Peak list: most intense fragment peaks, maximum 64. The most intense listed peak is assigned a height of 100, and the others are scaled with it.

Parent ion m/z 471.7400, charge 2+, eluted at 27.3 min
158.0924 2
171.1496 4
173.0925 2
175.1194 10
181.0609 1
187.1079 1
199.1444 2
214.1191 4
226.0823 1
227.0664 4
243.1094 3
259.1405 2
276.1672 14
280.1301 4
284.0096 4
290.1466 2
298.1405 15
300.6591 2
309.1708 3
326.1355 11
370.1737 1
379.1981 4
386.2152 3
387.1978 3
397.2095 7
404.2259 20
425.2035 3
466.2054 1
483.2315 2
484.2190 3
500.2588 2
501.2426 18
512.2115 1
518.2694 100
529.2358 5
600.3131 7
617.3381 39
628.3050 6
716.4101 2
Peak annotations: y4 = 518.2694 | y5 = 617.3381 | y3 = 404.2259 | y4-NH3 = 501.2426 | a3 = 298.1405 | y2 = 276.1672 | b3 = 326.1355 | y1 = 175.1194 | y5-NH3 = 600.3131 | a4 = 397.2095 | int. VV-CO = 171.1496 | b2 = 227.0664 | int. VN = 214.1191 | y3-H2O = 386.2152 | b4 = 425.2035 | y5^2 = 309.1708 | int. NQ = 243.1094 | y3-NH3 = 387.1978 | y6 = 716.4101 | y4-H2O = 500.2588 | y5-NH3^2 = 300.6591 | y2-NH3 = 259.1405 | int. VV = 199.1444 | y1-NH3 = 158.0924
Rank 1: [Gln->pyro-Glu]-QDVVNQTR (90%)
Modified residues: cyclisation to pyroglutamate on the N-terminus | Elemental formula: C38H63N13O15 | Mass error: +9.3 ppm | Intensity explained: 87% | Cleavages seen: 6 of 7 | Protein match: Gametocyte-specific factor 1 (GTSF1, Q8WW33) | Species: Homo sapiens

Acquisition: Source species: Homo sapiens. Frag. method: HCD.